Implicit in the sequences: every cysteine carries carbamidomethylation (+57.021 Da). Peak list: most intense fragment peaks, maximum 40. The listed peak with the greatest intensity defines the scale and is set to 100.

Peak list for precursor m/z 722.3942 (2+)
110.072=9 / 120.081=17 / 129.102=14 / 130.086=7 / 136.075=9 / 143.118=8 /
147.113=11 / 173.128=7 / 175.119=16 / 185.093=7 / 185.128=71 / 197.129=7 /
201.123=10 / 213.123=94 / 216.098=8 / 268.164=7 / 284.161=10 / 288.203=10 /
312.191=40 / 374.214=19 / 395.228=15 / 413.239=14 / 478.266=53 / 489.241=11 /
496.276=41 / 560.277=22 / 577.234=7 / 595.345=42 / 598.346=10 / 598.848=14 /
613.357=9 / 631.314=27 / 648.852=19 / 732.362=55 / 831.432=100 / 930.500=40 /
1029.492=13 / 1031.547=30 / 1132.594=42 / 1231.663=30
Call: [+26.0157]-SVVTTVVTAADAAGR [very likely, 85%]
Modified residues: an acetaldehyde adduct on the N-terminus | Share of listed intensity explained: 76% | Bond coverage: 11 of 14 | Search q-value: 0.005 | Precursor neutral mass: 1442.774 Da | Order taken from the database: S1-V2, A12-G14
Ions assigned: 175.119: y1 | 374.214: y4 | 489.241: y5 | 560.277: y6 | 631.314: y7 | 732.362: y8 | 831.432: y9 | 930.500: y10 | 1031.547: y11 | 1132.594: y12 | 1231.663: y13 | 213.123: b2 | 312.191: b3 | 413.239: b4 | 613.357: b6 | 395.228: b4-H2O | 496.276: b5-H2O | 595.345: b6-H2O | 185.128: a2 | 173.128: internal VT-CO | 201.123: internal VT

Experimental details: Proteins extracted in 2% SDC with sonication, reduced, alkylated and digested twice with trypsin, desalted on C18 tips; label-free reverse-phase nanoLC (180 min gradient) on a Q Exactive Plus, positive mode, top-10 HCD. Recorded for this sample: organism: Synechococcus; treatment: cyanophage infection. Digested with trypsin. The technique used to fragment the peptides was HCD.